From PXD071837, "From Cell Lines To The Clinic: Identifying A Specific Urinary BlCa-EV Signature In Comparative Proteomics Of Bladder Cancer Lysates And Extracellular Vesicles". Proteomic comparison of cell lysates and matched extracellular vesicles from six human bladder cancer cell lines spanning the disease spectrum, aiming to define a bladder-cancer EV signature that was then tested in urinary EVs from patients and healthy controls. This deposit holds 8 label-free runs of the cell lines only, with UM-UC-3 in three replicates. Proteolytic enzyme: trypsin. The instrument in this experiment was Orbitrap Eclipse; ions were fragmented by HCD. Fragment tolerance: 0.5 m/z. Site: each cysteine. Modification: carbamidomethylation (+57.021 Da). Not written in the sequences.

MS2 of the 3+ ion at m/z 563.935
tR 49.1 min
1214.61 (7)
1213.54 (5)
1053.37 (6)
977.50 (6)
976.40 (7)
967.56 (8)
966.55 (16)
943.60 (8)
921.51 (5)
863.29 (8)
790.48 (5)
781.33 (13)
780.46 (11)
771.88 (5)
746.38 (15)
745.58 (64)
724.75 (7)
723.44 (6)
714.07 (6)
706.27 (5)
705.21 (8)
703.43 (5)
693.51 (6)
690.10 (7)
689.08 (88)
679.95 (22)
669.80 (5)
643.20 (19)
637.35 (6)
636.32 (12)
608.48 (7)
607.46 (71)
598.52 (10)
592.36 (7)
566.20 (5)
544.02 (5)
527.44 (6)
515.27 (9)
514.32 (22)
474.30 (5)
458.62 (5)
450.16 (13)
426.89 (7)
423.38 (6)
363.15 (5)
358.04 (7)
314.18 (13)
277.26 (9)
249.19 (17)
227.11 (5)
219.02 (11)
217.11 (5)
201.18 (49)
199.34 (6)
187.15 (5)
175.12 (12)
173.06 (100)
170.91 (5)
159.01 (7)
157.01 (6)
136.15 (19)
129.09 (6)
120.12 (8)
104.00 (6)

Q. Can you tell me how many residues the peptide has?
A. 14 amino acid residues.

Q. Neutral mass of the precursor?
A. Result 1688.783 Da; calc: (m/z − 1.00728) × 3.

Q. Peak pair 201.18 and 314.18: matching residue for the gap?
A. Delta = 113.00; match: leucine or isoleucine (L/I) (residue mass 113.08).

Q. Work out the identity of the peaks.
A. 175.12 -> y1, 514.32 -> y4, 780.46 -> y6, 966.55 -> y8, 1213.54 -> y10, 607.46 -> y10++, 689.08 -> y11++, 745.58 -> y12++, 201.18 -> b2, 314.18 -> b3, 781.33 -> b7, 679.95 -> y11-H2O++, 173.06 -> a2, 136.15 -> imm Y, 515.27 -> y4 M+1, 967.56 -> y8 M+1

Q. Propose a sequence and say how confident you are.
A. SLLYSCGEHEPLER
Estimated probability: 0.99
Lower-ranked matches: -

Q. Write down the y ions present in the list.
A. y1, y4, y6, y8, y10, y11 and y12.